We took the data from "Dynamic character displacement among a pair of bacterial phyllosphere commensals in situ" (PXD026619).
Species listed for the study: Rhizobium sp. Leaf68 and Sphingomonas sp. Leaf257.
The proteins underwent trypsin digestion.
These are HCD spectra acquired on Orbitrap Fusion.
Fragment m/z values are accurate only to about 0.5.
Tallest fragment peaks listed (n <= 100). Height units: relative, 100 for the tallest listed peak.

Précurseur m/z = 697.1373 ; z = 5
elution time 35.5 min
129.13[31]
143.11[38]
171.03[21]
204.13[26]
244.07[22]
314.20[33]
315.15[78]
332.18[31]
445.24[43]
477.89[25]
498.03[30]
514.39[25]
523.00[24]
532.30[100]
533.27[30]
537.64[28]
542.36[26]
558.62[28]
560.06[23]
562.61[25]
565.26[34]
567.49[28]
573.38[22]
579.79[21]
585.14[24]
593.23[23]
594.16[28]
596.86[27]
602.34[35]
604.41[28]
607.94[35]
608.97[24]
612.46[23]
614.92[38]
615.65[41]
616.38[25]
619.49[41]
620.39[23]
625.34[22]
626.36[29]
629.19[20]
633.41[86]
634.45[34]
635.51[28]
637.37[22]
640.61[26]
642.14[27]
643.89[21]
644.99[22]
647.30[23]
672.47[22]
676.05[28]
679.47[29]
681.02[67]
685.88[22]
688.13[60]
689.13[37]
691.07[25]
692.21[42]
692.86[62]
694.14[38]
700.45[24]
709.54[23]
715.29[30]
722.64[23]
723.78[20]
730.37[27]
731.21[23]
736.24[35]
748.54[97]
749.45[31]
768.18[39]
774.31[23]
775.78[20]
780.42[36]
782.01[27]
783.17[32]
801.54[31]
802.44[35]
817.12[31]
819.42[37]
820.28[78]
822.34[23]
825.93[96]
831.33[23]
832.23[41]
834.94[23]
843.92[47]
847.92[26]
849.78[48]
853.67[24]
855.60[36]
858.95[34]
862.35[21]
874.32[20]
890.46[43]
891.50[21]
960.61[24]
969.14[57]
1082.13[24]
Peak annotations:
204.13	y2+ +GK
332.18	y3+ +Q
445.24	y4+ +L
532.30	y5+ +S
633.41	y6+ +T
819.42	y8+ +AD
890.46	y9+ +A
626.36	b5+
709.54	b11++
129.13	y1-H2O+
314.20	y3-H2O+
730.37	y7-H2O+
960.61	b16-H2O++
780.42	b13++ or y22+++
533.27	y5+ isotope
634.45	y6+ isotope
891.50	y9+ isotope
Likeliest peptide: ETM[Oxidation]TFHHDKHHAAYTNKLNEAVAADTSLQGK - very high, 99%
Modifications: oxidation on M3
Formula: C149H229N45O50S
Monoisotopic mass: 3480.6481 Da
Error: +0.6 ppm
Bonds covered: 9 of 30
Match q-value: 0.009
Precursor neutral mass: 3480.650 Da